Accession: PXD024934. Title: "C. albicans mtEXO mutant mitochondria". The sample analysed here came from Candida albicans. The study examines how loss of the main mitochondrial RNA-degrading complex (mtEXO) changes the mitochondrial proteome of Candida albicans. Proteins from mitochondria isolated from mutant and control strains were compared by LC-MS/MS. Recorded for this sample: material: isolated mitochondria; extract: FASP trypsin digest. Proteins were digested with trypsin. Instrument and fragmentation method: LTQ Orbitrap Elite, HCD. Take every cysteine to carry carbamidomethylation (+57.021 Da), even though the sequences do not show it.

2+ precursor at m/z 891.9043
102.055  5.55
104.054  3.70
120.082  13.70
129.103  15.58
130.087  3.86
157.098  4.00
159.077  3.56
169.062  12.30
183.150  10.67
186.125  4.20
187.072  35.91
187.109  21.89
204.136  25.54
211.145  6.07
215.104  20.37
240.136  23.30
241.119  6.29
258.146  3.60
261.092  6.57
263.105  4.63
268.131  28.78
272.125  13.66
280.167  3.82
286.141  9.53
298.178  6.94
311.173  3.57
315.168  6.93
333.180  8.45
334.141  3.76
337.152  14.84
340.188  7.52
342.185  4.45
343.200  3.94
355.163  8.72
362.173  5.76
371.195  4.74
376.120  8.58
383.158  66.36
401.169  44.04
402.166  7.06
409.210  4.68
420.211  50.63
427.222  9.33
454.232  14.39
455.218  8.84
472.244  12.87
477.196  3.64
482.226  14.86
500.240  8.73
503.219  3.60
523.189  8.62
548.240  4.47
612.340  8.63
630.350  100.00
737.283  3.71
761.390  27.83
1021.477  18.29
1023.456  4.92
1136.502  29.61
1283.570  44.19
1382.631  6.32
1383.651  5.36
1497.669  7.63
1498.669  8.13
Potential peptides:
* EGVDVFDMEMPISEGK	almost certain, 99%
Modifications: none | Chemical formula: C76H119N17O28S2 | Calculated monoisotopic mass: 1781.7852 Da | Error: +5.0 ppm | Backbone bonds with an ion: 11 of 15 | Protein match: Cytochrome c oxidase subunit 4, mitochondrial (COX4, Q5ALV5) | Location: 79-94 | Taxon: Candida albicans | Neutral mass: 1781.794 Da
Fragment assignments:
- 102.055: a1+
- 104.054: immonium M
- 120.082: immonium F
- 129.103: y1-H2O+
- 130.087: y1-NH3+
- 157.098: internal GV
- 159.077: a2+
- 169.062: b2-H2O+
- 183.150: internal PI-CO
- 186.125: y2-H2O+
- 187.072: b2+
- 187.109: y2-NH3+
- 204.136: y2+
- 211.145: internal PI
- 215.104: internal VD
- 258.146: a3+
- 261.092: internal ME
- 263.105: internal FD
- 268.131: b3-H2O+
- 272.125: internal GVD
- 280.167: internal PIS-H2O
- 286.141: b3+
- 298.178: internal PIS
- 315.168: y3-H2O+
- 333.180: y3+
- 342.185: internal MPI
- 362.173: internal DVF
- 371.195: internal GVDV
- 376.120: internal DME
- 383.158: b4-H2O+
- 401.169: b4+
- 420.211: y4+
- 427.222: internal PISE
- 472.244: a5+
- 482.226: b5-H2O+
- 500.240: b5+
- 523.189: internal FDME
- 612.340: y6-H2O+
- 630.350: y6+
- 761.390: y7+
- 1021.477: y9+
- 1136.502: y10+
- 1283.570: y11+
- 1382.631: y12+
- 1497.669: y13+
- 1498.669: y13+ M+1